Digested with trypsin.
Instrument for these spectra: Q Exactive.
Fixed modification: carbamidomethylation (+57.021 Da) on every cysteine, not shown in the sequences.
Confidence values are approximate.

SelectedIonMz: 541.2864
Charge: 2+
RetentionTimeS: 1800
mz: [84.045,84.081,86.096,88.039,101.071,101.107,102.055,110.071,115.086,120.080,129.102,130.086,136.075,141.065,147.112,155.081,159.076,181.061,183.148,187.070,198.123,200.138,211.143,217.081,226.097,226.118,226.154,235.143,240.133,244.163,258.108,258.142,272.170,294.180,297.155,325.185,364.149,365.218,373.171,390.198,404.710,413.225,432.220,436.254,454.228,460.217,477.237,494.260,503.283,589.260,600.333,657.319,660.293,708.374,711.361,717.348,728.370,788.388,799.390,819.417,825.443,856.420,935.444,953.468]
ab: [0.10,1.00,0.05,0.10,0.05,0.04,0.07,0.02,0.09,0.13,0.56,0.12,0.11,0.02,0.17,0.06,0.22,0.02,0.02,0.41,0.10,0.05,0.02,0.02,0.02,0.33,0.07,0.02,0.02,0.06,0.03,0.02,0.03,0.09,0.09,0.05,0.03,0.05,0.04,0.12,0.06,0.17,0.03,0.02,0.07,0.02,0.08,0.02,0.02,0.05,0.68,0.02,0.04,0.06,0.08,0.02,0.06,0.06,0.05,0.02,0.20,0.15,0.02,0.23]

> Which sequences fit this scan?
KPGAAYEAFK (0.99)

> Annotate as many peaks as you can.
- 84.045: imm. E-H2O
- 84.081: imm. K-NH3
- 101.107: a1
- 102.055: imm. E
- 120.080: imm. F
- 129.102: y1-H2O
- 130.086: y1-NH3
- 136.075: imm. Y
- 147.112: y1
- 226.118: internal PGA
- 226.154: b2
- 294.180: y2
- 297.155: internal PGAA
- 364.149: internal AYE
- 365.218: y3
- 460.217: internal PGAAY
- 477.237: y9 2+
- 494.260: y4
- 589.260: internal PGAAYE
- 657.319: y5
- 717.348: b7
- 728.370: y6
- 788.388: b8
- 799.390: y7
- 856.420: y8
- 935.444: b9
- 953.468: y9